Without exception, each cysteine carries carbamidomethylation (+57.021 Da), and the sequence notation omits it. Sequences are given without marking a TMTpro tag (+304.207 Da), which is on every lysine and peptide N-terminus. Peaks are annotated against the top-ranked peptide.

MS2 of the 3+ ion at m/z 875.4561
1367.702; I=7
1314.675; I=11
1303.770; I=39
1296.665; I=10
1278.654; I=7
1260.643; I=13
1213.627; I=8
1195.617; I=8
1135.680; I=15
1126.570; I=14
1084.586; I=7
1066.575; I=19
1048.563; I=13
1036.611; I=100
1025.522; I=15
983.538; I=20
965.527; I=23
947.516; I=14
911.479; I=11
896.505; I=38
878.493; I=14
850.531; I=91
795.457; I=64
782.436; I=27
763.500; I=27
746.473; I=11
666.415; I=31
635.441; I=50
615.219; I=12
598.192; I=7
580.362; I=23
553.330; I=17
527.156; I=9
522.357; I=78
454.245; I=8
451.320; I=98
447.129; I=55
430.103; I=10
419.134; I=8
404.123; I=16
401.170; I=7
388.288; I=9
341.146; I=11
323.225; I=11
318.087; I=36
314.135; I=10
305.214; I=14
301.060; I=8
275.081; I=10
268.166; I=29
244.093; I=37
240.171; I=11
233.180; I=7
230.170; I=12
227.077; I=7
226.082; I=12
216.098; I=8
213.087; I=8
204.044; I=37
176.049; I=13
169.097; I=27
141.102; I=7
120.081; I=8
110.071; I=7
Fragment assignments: y1 (451.320), y2 (580.362), y3 (782.436), y4 (911.479), y5 (1025.522), y6 (1126.570), b2 (553.330), b3 (666.415), b4 (795.457), b5 (896.505), b6 (983.538), b7 (1084.586), b8 (1213.627), b9 (1314.675), b5-H2O (878.493), b6-H2O (965.527), b7-H2O (1066.575), b8-H2O (1195.617), b9-H2O (1296.665), b10-H2O (1367.702), immonium F (120.081), cleaved tag (305.214)
Proposed sequence: TFLETSTETALTNEW[+15.9949]EK
How sure: 90%
Close rivals: n/a
Precursor error: -1.9 ppm | Share of listed intensity explained: 35% | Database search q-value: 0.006 | Precursor neutral mass: 2623.346 Da | Stretches of unproven order: T1-F2, A10-L11

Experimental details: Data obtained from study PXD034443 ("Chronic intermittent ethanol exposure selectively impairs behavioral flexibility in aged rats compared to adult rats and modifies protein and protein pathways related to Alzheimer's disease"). Material from Rattus norvegicus was analysed. Experimental condition: material: hippocampus; time: aged (70 weeks old at start); tmt mix: ethanol gavage and water gavage rats; fraction: 22. Protease: trypsin. The instrument was Q Exactive HF.